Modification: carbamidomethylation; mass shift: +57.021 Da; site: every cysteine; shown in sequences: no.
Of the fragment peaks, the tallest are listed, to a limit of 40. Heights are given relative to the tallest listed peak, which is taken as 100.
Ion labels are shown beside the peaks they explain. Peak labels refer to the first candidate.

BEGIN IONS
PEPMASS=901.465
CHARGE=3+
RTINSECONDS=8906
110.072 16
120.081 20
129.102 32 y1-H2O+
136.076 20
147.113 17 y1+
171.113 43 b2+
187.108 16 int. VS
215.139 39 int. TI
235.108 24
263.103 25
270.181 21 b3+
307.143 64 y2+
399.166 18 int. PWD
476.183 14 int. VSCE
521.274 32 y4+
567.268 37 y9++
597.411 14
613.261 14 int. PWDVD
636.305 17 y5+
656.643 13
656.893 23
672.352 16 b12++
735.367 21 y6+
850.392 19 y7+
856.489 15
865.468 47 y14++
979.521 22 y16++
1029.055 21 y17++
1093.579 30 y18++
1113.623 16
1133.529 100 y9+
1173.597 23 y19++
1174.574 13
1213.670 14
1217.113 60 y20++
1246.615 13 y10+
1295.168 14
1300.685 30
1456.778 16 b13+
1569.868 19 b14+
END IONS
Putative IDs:
  LGVSCEVIDLRTIIPWDVDTICK	confident
Modified residues: only the fixed ones | Formula: C119H196N30O37S2 | Theoretical neutral mass: 2701.3819 Da | Backbone bonds with an ion: 16 of 22 | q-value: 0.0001 | Organism: Homo sapiens | Precursor neutral mass: 2701.373 Da | Order not shown by the fragments: L1-G2, I8-D9, L10-T12, P15-W16, T20-I21

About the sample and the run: Biological source: Homo sapiens. Recorded for this sample: material: brain; extract: sarkosyl-insoluble fraction; method: label-free LC-MS/MS, Q Exactive Plus. Digestion enzyme: trypsin. Fragmentation type: HCD.